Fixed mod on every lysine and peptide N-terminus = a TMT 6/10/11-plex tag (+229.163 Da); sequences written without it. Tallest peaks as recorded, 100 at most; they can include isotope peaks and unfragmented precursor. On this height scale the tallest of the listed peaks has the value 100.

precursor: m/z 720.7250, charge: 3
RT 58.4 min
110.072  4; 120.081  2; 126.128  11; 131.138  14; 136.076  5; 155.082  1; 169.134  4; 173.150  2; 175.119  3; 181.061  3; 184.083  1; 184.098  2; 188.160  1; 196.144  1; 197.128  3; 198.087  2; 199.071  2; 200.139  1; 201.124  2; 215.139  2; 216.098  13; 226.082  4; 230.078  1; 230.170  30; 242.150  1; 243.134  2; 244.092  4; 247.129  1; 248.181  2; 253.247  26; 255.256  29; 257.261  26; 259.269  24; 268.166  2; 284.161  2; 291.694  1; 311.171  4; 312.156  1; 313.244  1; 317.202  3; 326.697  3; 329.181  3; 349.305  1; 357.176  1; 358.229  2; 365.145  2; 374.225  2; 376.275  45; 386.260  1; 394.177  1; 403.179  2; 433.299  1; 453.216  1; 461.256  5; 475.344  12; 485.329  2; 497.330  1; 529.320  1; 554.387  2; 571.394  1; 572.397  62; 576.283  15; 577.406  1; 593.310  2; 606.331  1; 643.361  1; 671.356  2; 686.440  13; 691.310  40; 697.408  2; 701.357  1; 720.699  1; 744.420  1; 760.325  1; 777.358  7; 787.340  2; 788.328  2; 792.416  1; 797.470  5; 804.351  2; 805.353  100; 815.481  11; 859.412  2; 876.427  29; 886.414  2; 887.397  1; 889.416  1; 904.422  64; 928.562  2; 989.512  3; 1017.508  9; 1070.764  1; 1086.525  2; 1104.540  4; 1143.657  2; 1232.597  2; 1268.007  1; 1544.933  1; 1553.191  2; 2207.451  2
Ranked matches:
#1 SGSDDNVISQIENPVK: 99%
Mods: only the fixed ones
Precursor error: +2.6 ppm
Share of listed intensity explained: 74%
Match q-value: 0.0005
Peptide ends: one end was not made by the enzyme
Annotated peaks:
  126.128 reporter ion
  131.138 reporter ion
  169.134 internal PV-CO
  197.128 internal PV
  198.087 internal SQ-H2O
  201.124 internal IS
  215.139 internal IE-CO
  216.098 internal SQ
  226.082 internal EN-H2O
  230.078 internal DN
  230.170 intact tag
  242.150 internal QI
  243.134 internal IE
  244.092 internal EN
  311.171 internal NPV
  317.202 b1
  329.181 internal ISQ
  357.176 internal IEN
  374.225 b2
  376.275 y1
  461.256 b3
  475.344 y2
  554.387 y3-H2O
  572.397 y3
  576.283 b4
  686.440 y4
  691.310 b5
  777.358 a6
  787.340 b6-H2O
  788.328 b6-NH3
  797.470 y5-H2O
  805.353 b6
  815.481 y5
  876.427 a7
  886.414 b7-H2O
  887.397 b7-NH3
  904.422 b7
  928.562 y6
  989.512 a8
  1017.508 b8
  1086.525 b9-H2O
  1104.540 b9
  1143.657 y8
  1232.597 b10

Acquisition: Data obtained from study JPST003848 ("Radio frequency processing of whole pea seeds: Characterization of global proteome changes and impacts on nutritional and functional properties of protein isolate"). In terms of species, the sample is from Lathyrus oleraceus subsp. oleraceus. The sample: material: seed protein isolate. Enzymatic digestion was performed using trypsin. Instrument of acquisition: Q Exactive.